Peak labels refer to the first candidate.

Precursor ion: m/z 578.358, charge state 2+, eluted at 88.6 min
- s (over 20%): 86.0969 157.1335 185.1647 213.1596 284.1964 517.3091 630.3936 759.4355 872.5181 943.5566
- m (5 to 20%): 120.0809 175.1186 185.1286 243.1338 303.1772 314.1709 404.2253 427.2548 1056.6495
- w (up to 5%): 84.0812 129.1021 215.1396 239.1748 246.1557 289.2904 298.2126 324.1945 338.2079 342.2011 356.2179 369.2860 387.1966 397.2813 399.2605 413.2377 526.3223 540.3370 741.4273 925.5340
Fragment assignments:
- 86.0969: Imm-L/I
- 157.1335: internal-LA-CO
- 175.1186: y1
- 185.1286: internal-LA
- 185.1647: a2
- 213.1596: b2
- 215.1396: internal-LT
- 243.1338: internal-IE
- 246.1557: y2
- 284.1964: b3
- 298.2126: internal-LAI
- 303.1772: y3
- 314.1709: internal-AIE
- 338.2079: internal-IEI-H2O
- 356.2179: internal-IEI
- 369.2860: a4
- 387.1966: y4-NH3
- 397.2813: b4
- 404.2253: y4
- 427.2548: internal-LAIE
- 517.3091: y5
- 526.3223: b5
- 630.3936: y6
- 741.4273: y7-H2O
- 759.4355: y7
- 872.5181: y8
- 943.5566: y9
- 1056.6495: y10
Peptide call: VLAIEILTGAR
Conf.: 0.99
Modified residues: none | Chemical formula: C52H94N14O15 | Matched intensity: 97% | Bonds covered: 10 of 10 | Protein: Histidine ammonia-lyase (hutH, A0AAJ6ANP9) | Protein positions: 443-453 | Neutral mass: 1154.701 Da | Order not fixed by the main ion series: none

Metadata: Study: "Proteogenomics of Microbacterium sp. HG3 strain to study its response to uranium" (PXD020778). Species of origin: Microbacterium sp. Recorded for this sample: strain: HG3. Proteins were subjected to digestion with trypsin. Mass spectrometer: Q Exactive HF.